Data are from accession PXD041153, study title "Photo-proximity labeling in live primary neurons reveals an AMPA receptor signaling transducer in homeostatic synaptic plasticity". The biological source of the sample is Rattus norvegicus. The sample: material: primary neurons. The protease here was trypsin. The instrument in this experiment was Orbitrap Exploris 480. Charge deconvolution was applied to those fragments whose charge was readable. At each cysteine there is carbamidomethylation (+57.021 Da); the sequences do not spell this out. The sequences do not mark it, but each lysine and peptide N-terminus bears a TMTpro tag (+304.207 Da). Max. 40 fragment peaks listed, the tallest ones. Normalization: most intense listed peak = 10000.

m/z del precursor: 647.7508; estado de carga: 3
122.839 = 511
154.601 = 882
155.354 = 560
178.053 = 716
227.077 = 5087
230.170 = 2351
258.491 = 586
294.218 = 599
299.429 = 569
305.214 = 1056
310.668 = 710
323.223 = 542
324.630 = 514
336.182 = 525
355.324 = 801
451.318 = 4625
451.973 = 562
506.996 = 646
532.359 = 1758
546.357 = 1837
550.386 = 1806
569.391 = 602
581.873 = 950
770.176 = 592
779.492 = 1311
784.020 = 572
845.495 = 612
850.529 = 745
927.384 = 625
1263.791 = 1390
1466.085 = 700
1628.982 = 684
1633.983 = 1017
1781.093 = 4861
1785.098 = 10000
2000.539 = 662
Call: KTGPVATQVK 99%
Modified residues: only the fixed ones
Precursor mass error: +3.4 ppm
Bonds covered: 5 of 9
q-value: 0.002
Order not shown by the fragments: K1-V5
Identified fragments: 451.32 is y1 | 550.39 is y2 | 779.49 is y4 | 850.53 is y5 | 546.36 is b5++ | 581.87 is b6++ | 1263.79 is b7 | 305.21 is tag ion